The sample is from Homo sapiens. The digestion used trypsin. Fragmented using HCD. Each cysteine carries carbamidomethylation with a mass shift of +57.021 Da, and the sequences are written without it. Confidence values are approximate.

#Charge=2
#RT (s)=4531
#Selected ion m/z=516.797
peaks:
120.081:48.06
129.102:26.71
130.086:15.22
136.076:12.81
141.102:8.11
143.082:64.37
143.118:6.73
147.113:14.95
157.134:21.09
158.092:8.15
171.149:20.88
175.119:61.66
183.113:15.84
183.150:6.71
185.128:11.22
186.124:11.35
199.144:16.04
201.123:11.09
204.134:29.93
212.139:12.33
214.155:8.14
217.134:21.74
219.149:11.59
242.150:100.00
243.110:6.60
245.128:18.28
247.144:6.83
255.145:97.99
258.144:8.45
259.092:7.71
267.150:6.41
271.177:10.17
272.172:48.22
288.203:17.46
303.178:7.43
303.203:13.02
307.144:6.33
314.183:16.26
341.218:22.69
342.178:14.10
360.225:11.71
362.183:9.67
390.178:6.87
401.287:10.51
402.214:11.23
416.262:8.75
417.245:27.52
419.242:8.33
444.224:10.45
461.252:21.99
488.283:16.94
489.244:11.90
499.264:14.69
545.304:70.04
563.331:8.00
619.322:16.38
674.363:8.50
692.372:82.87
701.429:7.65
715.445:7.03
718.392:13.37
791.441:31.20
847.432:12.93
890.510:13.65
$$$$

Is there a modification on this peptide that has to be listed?
Yes, the peptide bears carbamylation on the N-terminus.

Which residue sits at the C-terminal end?
Residue: lysine (K).

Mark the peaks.
147.113 y1 +K; 204.134 y2 +G; 303.203 y3 +V; 360.225 y4 +G; 417.245 y5 +G; 692.372 y8 +FGA; 791.441 y9 +V; 890.510 y10 +V; 143.082 b1 +(+43.01)-V; 242.150 b2 +V; 341.218 b3 +V; 488.283 b4 +F; 545.304 b5 +G; 129.102 y1-H2O; 130.086 y1-NH3; 186.124 y2-H2O; 214.155 a2; 171.149 internal VV-CO; 199.144 internal VV; 219.149 internal VF-CO; 243.110 internal GAGG; 247.144 internal VF; 120.081 imm F

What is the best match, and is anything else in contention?
1) (+43.01)-VVVFGAGGVGK (0.99)

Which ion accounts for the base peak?
At m/z 242.150 the ion is b2, which denotes the first 2 residues (VV), charge 1+.

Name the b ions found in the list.
b1, b2, b3, b4 and b5.

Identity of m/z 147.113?
The peak at m/z 147.113 comes from y1, that is, the last residue (K), charge 1+.

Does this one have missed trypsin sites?
None present.